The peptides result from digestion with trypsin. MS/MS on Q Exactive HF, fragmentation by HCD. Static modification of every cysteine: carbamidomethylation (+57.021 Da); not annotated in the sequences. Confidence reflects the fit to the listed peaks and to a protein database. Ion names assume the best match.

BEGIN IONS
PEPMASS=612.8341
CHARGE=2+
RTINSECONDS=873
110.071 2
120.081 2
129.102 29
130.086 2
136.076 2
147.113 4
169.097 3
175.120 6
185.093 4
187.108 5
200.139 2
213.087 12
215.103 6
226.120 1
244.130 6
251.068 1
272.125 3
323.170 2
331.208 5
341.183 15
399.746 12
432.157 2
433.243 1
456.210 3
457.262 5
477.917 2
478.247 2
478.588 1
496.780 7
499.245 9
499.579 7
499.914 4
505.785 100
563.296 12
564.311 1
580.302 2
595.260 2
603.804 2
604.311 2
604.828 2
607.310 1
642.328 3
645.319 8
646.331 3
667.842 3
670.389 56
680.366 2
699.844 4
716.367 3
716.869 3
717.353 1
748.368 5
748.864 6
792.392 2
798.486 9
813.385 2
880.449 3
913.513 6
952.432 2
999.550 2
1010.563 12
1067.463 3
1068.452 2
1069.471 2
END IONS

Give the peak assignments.
y(1) 175.120; y(3) 331.208; y(6) 670.389; y(7) 798.486; y(7)++ 399.746; y(8) 913.513; y(8)++ 457.262; y(9) 1010.563; y(9)++ 505.785; y(10)++ 563.296; b(2) 215.103; y(9)-H2O++ 496.780; a(2) 187.108; internal DP-CO 185.093; internal DP 213.087; internal DK 244.130; internal PDK 341.183; internal DPDK 456.210; internal PDKPLE 680.366

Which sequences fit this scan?
VDPDKPLEGVR (high, 99%)

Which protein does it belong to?
Methenyltetrahydrofolate synthase domain-containing protein (MTHFSD, A0A8D3DX42), residues 98 to 108; the same sequence is also encoded elsewhere (other genes: 1).

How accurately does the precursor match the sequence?
We calculate m/z 612.8328, so the error is +2.2 ppm.

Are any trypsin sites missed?
Count: 0.